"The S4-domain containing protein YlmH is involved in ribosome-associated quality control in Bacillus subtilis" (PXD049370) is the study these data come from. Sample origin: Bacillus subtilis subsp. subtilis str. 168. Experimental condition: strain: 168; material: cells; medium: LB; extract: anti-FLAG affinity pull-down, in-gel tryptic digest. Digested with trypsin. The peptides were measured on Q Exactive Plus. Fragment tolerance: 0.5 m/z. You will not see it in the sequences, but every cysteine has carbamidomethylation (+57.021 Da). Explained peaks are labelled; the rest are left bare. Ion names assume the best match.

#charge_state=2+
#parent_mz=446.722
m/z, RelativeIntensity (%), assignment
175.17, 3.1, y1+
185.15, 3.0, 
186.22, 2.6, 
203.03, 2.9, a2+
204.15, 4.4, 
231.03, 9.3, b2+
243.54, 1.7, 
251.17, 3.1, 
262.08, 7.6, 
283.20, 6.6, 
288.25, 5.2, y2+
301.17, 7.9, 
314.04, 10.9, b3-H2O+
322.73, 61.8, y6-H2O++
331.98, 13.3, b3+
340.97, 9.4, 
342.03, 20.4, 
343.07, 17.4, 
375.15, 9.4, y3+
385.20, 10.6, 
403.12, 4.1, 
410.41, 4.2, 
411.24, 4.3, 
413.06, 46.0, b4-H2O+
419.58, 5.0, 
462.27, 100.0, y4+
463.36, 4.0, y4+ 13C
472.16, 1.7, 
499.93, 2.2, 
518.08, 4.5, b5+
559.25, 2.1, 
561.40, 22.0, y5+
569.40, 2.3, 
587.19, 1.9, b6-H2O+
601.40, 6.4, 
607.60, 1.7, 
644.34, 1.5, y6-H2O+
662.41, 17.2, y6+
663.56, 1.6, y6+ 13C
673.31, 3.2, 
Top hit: DDTVSSLR (almost certain)
Mods: none; Theoretical neutral mass: 891.4298 Da; Intensity explained: 70%; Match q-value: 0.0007; Protein match: Ribosome-associated protein quality control protein P2 (rqcP2, P71020); Protein positions: 175-182; Taxon: Bacillus subtilis; Precursor neutral mass: 891.429 Da